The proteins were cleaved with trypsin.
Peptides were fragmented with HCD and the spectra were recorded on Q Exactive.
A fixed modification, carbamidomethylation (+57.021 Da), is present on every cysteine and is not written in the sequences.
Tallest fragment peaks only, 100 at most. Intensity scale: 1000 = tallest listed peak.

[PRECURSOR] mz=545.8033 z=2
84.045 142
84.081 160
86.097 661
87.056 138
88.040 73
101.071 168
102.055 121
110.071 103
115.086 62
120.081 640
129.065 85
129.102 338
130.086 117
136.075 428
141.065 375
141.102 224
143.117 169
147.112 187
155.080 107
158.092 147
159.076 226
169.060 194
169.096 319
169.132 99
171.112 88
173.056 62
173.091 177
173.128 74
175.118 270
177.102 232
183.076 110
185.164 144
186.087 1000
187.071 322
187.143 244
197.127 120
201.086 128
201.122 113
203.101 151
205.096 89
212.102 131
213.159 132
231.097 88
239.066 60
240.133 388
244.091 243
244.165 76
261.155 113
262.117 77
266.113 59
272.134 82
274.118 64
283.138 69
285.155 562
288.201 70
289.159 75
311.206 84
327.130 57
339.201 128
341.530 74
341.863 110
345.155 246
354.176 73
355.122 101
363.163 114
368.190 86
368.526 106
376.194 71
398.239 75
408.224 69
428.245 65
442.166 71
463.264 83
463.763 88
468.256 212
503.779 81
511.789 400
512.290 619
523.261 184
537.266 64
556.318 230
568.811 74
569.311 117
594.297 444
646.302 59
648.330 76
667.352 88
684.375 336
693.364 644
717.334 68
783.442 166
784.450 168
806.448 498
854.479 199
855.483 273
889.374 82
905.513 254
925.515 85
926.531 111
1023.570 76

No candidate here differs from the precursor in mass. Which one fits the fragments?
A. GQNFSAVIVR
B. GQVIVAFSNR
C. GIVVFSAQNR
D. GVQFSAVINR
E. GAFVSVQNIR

The peptide is GQVIVAFSNR (B). Matched fragment ions of the b and y series: 3 for A, 11 for B, 3 for C, 4 for D and 3 for E.

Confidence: almost certain, 99%
Ion assignments: 175.118 = y(1) | 289.159 = y(2) | 376.194 = y(3) | 523.261 = y(4) | 594.297 = y(5) | 693.364 = y(6) | 806.448 = y(7) | 905.513 = y(8) | 186.087 = b(2) | 285.155 = b(3) | 398.239 = b(4) | 272.134 = y(2)-NH3 | 169.060 = b(2)-NH3 | 158.092 = a(2) | 84.045 = immonium Q-NH3 | 86.097 = immonium L/I | 87.056 = immonium N | 101.071 = immonium Q | 120.081 = immonium F